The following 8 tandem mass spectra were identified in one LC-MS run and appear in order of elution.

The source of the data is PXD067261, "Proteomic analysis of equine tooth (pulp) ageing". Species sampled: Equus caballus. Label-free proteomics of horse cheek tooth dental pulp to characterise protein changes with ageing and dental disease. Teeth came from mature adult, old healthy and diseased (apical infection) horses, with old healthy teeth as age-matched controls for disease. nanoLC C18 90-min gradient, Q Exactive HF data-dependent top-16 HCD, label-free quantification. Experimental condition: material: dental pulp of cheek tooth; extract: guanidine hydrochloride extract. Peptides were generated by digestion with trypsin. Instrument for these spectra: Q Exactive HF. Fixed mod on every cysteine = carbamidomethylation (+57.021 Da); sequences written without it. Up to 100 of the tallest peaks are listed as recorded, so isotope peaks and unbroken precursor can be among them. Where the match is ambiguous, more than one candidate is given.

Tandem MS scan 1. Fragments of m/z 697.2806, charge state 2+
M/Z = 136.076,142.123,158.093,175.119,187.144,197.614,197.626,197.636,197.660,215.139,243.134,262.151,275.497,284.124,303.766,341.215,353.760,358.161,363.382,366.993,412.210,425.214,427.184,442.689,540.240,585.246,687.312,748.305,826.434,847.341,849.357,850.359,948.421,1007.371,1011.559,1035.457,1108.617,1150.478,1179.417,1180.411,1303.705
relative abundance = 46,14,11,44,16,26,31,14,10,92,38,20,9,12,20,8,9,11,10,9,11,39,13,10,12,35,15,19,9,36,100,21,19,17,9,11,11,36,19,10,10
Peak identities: 175.119 (y1), 262.151 (y2), 425.214 (y3), 540.240 (y4), 687.312 (y5), 847.341 (y6), 1007.371 (y7), 1179.417 (y9), 215.139 (b2), 158.093 (y1-NH3), 187.144 (a2), 136.076 (immonium Y), 1180.411 (y9 isotope)
First choice: LTGDCCFDYSR
Certainty: near certain, 99%
Observed mass: 1392.547 Da
Probably mixed in: LEDSVTYYCSR [z=2] - 243.134 (b2), 358.161 (b3), 585.246 (y4), 748.305 (y5), 849.357 (y6), 948.421 (y7), 1035.457 (y8), 1150.478 (y9)

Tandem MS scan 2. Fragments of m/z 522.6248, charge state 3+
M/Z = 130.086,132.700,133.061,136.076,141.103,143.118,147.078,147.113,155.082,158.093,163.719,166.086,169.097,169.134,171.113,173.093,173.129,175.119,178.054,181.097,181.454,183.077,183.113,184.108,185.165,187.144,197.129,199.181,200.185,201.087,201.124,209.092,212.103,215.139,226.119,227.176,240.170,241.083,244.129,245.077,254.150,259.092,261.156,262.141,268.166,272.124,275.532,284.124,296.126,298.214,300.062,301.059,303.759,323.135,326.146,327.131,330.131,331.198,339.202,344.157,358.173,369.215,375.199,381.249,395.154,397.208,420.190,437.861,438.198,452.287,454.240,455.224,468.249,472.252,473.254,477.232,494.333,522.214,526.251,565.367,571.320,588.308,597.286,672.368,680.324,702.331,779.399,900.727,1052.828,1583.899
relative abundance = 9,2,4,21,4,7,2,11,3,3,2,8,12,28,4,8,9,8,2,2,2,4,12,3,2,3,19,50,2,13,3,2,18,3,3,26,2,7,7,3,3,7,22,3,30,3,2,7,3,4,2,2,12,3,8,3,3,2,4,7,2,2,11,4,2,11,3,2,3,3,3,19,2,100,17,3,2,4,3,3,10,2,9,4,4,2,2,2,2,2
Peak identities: 147.113 (y1), 261.156 (y2), 375.199 (y3), 472.252 (y4), 571.320 (y5), 672.368 (y6), 227.176 (b2), 298.214 (b3), 494.333 (b5), 565.367 (b6), 130.086 (y1-NH3), 244.129 (y2-NH3), 358.173 (y3-NH3), 454.240 (y4-H2O), 455.224 (y4-NH3), 199.181 (a2), 141.103 (internal AP-CO), 143.118 (internal VA-CO), 155.082 (internal AT-H2O), 169.097 (internal AP), 169.134 (internal PV-CO), 171.113 (internal VA), 173.093 (internal AT), 173.129 (internal TV-CO), 183.077 (internal AE-H2O), 183.113 (internal TV-H2O), 184.108 (internal PN-CO), 197.129 (internal PV), 201.087 (internal AE), 201.124 (internal TV), 212.103 (internal PN), 241.083 (internal EE-H2O), 259.092 (internal EE), 268.166 (internal APV), 326.146 (internal PNN), 330.131 (internal AEE), 339.202 (internal APVA), 369.215 (internal ATVP), 381.249 (internal IAPV), 397.208 (internal PVAE), 526.251 (internal PVAEE), 597.286 (internal PVAEEA), 200.185 (a2 isotope), 473.254 (y4 isotope)
First choice: LIAPVAEEATVPNNK
Certainty: near certain, 99%
Observed mass: 1564.853 Da

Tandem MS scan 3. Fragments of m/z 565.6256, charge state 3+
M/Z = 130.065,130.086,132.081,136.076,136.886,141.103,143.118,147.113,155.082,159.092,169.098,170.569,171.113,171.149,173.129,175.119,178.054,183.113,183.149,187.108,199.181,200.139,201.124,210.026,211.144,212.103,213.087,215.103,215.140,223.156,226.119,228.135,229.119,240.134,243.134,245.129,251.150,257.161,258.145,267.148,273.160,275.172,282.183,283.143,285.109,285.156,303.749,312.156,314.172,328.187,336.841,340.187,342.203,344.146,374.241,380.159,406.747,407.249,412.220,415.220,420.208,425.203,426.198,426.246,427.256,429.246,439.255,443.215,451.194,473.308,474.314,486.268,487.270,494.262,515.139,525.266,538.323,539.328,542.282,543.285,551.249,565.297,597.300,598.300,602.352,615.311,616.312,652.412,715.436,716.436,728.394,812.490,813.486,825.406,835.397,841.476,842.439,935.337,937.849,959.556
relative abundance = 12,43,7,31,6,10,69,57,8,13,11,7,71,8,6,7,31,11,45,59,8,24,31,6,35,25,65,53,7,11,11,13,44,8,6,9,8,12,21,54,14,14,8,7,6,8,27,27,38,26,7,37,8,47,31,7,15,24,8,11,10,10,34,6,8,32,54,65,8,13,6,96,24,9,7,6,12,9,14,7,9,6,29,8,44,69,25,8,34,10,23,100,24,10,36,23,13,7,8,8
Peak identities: 147.113 (y1), 429.246 (y4), 486.268 (y5), 615.311 (y6), 728.394 (y7), 842.439 (y8), 494.262 (y14³⁺), 215.103 (b2), 314.172 (b3), 443.215 (b4), 542.282 (b5), 130.086 (y1-NH3), 200.139 (y2-H2O), 201.124 (y2-NH3), 412.220 (y4-NH3), 597.300 (y6-H2O), 825.406 (y8-NH3), 425.203 (b4-H2O), 187.108 (a2), 415.220 (a4), 283.143 (internal PNA), 312.156 (internal VPD), 328.187 (internal VEV), 344.146 (internal DVE), 426.198 (internal PDVN), 487.270 (y5 isotope), 543.285 (b5 isotope), 598.300 (y6-H2O isotope), 616.312 (y6 isotope)
First choice: VDVEVPDVNIEGPNAK
Certainty: near certain, 99%
Observed mass: 1693.855 Da

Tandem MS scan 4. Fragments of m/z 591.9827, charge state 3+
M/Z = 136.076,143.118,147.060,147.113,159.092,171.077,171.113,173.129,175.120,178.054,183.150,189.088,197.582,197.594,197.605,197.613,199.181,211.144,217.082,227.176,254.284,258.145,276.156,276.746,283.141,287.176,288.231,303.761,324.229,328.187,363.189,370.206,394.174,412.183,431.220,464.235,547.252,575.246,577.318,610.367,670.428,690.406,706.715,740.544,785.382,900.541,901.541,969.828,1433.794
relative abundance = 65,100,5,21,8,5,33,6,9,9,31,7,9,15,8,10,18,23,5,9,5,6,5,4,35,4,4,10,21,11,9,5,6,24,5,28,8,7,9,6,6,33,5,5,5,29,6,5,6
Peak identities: 147.113 (y1), 276.156 (y2), 363.189 (y3), 464.235 (y4), 577.318 (y5), 690.406 (y6), 900.541 (y8), 171.113 (b2), 258.145 (y2-H2O), 143.118 (a2), 171.077 (internal TS-H2O), 183.150 (internal PI-CO), 189.088 (internal TS), 199.181 (internal IL-CO), 211.144 (internal PI), 217.082 (internal SE), 227.176 (internal IL), 283.141 (internal PGQ), 324.229 (internal PIL), 412.183 (internal EPGQ), 575.246 (internal PGQEY), 136.076 (immonium Y), 901.541 (y8 isotope)
First choice: GLEPGQEYPILLTSEK
Certainty: near certain, 99%
Observed mass: 1772.926 Da

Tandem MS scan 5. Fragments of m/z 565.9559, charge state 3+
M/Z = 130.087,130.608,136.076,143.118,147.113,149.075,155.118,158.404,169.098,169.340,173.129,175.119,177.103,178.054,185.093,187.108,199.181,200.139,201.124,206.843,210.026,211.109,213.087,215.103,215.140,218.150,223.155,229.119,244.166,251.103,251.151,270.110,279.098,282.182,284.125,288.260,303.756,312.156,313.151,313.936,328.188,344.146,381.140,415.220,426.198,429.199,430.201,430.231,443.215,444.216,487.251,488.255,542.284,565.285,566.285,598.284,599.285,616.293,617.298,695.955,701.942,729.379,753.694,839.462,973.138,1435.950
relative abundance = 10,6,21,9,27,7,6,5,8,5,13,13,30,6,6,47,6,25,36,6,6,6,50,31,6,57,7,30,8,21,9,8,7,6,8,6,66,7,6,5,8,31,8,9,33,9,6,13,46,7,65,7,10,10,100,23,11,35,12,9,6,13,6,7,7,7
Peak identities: 147.113 (y1), 218.150 (y2), 430.231 (y4), 487.251 (y5), 616.293 (y6), 729.379 (y7), 215.103 (b2), 328.188 (b3), 443.215 (b4), 542.284 (b5), 130.087 (y1-NH3), 200.139 (y2-H2O), 201.124 (y2-NH3), 598.284 (y6-H2O), 187.108 (a2), 415.220 (a4), 185.093 (internal PD-CO), 213.087 (internal PD), 229.119 (internal DI), 270.110 (internal GPD), 284.125 (internal EGP), 312.156 (internal DVP), 344.146 (internal DID), 426.198 (internal PDVN), 444.216 (b4 isotope), 488.255 (y5 isotope), 599.285 (y6-H2O isotope), 617.298 (y6 isotope)
First choice: VDIDVPDVNIEGPDAK
Certainty: near certain, 99%
Observed mass: 1694.846 Da

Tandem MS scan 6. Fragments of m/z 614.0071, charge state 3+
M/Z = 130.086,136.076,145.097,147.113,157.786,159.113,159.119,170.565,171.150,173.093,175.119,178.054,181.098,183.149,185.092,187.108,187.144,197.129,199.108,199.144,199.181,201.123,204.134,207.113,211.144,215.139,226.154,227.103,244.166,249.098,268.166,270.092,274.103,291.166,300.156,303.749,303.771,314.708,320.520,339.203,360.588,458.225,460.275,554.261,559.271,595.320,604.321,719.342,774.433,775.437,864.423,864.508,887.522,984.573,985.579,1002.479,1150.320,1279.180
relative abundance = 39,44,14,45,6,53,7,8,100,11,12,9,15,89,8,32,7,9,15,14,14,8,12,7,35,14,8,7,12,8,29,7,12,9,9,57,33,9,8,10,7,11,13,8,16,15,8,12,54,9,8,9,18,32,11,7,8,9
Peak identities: 147.113 (y1), 460.275 (y4), 774.433 (y8), 887.522 (y9), 984.573 (y10), 173.093 (b2), 559.271 (b6), 130.086 (y1-NH3), 145.097 (a2), 268.166 (internal PLG), 274.103 (internal SAD), 300.156 (internal ADL), 775.437 (y8 isotope), 985.579 (y10 isotope)
First choice: TASADLPTVPLGSAVEAIK
Certainty: very likely, 90%
Observed mass: 1838.999 Da

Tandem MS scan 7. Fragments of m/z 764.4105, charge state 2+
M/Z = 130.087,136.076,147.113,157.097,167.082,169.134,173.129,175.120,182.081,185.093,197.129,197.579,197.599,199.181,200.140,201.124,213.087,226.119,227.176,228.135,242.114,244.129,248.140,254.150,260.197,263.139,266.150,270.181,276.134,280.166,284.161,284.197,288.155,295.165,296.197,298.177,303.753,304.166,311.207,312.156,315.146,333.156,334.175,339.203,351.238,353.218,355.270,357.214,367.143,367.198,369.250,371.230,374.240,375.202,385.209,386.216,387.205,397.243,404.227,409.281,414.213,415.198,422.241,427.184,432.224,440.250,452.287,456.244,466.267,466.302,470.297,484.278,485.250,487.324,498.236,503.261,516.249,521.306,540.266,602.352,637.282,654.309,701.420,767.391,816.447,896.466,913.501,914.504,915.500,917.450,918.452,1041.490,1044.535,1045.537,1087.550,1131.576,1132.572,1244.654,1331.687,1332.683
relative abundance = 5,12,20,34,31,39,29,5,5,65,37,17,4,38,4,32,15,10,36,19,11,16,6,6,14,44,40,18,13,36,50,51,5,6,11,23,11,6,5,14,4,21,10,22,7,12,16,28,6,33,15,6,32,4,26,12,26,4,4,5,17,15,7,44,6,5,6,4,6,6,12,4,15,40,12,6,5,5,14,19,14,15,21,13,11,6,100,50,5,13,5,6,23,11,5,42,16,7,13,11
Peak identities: 147.113 (y1), 260.197 (y2), 374.240 (y3), 487.324 (y4), 602.352 (y5), 701.420 (y6), 816.447 (y7), 913.501 (y8), 1044.535 (y9), 1131.576 (y10), 1244.654 (y11), 1331.687 (y12), 197.129 (b2), 284.161 (b3), 397.243 (b4), 484.278 (b5), 1041.490 (b10), 130.087 (y1-NH3), 357.214 (y3-NH3), 470.297 (y4-NH3), 896.466 (y8-NH3), 266.150 (b3-H2O), 466.267 (b5-H2O), 169.134 (a2), 369.250 (a4), 280.166 (internal PSI-H2O), 288.155 (internal SIS), 298.177 (internal PSI), 312.156 (internal PDV), 385.209 (internal PSIS), 427.184 (internal PDVD), 456.244 (internal DLNL), 516.249 (internal PSISM), 540.266 (internal PDVDL), 654.309 (internal PDVDLN), 386.216 (internal PSIS isotope), 914.504 (y8 isotope), 915.500 (y8 2nd isotope), 1045.537 (y9 isotope), 1132.572 (y10 isotope), 1332.683 (y12 isotope)
First choice: VPSISMPDVDLNLK
Certainty: near certain, 99%
Observed mass: 1526.806 Da

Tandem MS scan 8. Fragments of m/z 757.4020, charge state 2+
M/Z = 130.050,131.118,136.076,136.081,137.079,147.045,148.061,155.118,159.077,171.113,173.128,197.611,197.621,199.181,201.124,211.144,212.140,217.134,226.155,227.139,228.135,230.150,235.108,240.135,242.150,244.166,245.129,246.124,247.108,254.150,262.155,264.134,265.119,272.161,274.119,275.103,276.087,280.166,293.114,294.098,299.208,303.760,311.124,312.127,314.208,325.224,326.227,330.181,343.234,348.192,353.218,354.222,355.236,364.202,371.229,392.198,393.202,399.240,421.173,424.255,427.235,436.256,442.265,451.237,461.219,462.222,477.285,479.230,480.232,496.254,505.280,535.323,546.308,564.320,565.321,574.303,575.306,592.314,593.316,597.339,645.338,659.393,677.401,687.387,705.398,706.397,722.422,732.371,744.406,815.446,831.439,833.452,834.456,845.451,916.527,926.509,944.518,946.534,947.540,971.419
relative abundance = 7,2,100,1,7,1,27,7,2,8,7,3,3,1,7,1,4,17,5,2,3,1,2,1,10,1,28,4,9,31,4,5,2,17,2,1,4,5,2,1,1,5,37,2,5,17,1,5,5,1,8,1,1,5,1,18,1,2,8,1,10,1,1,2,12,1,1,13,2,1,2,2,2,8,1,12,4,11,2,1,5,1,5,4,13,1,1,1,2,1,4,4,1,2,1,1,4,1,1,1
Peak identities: 148.061 (y1), 311.124 (y2), 171.113 (b2), 272.161 (b3), 371.229 (b4), 130.050 (y1-H2O), 293.114 (y2-H2O), 421.173 (y3-H2O), 254.150 (b3-H2O), 353.218 (b4-H2O), 597.339 (b6-H2O), 744.406 (b7-H2O), 831.439 (b8-H2O), 944.518 (b9-H2O), 244.166 (a3), 343.234 (a4), 159.077 (internal GT), 173.128 (internal TV-CO), 201.124 (internal TV), 217.134 (internal PF-CO), 235.108 (internal FS), 242.150 (internal LQ), 245.129 (internal PF), 314.208 (internal SLL), 330.181 (internal FSL-H2O), 348.192 (internal FSL), 355.236 (internal LLQ), 392.198 (internal PFF), 442.265 (internal SLLQ), 479.230 (internal PFFS), 592.314 (internal PFFSL), 705.398 (internal PFFSLL), 136.076 (immonium Y), 137.079 (immonium Y isotope), 312.127 (y2 isotope), 354.222 (b4-H2O isotope), 393.202 (internal PFF isotope), 480.232 (internal PFFS isotope), 593.316 (internal PFFSL isotope), 706.397 (internal PFFSLL isotope)
First choice: LGTVPFFSLLQYE
Certainty: very likely, 90%
Observed mass: 1512.789 Da